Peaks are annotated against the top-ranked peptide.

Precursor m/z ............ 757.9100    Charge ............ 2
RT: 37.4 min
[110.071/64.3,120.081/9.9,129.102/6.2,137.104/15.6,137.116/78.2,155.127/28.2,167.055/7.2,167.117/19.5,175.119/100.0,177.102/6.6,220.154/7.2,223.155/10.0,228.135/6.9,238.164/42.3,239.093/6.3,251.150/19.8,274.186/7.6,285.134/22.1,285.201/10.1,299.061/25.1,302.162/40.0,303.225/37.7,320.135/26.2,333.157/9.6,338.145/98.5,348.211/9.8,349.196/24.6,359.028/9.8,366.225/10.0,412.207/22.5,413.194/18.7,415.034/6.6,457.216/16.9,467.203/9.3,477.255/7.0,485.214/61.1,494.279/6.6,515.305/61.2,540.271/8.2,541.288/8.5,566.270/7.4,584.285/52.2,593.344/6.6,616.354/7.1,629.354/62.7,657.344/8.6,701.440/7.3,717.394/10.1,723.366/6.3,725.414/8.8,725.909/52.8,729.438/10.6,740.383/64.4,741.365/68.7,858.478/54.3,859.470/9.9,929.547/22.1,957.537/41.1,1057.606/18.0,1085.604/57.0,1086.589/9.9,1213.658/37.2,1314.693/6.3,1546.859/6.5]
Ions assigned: {"y1": 175.119, "b2-NH3": 285.134, "b3-H2O": 412.207, "b3-NH3": 413.194, "y4": 515.305, "b4-H2O": 540.271, "y5": 616.354, "a5": 629.354, "b5": 657.344, "y6": 729.438, "y7": 858.478, "y8": 957.537, "y9": 1085.604, "y10": 1213.658}
ID: (+42.01)-KMQQVEITDPKR
Reliability: very likely
PTMs: acetylation on the N-terminus
Monoisotopic mass: 1513.7923 Da
Precursor error: +8.7 ppm
Intensity explained: 32%
Cleavages seen: 8 of 11
Observed mass: 1513.805 Da

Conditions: Sample organism: Homo sapiens. Recorded for this sample: material: eutopic endometrial stromal cells; method: SILAC spike-in standard, Q Exactive LC-MS/MS. Acquired with HCD fragmentation.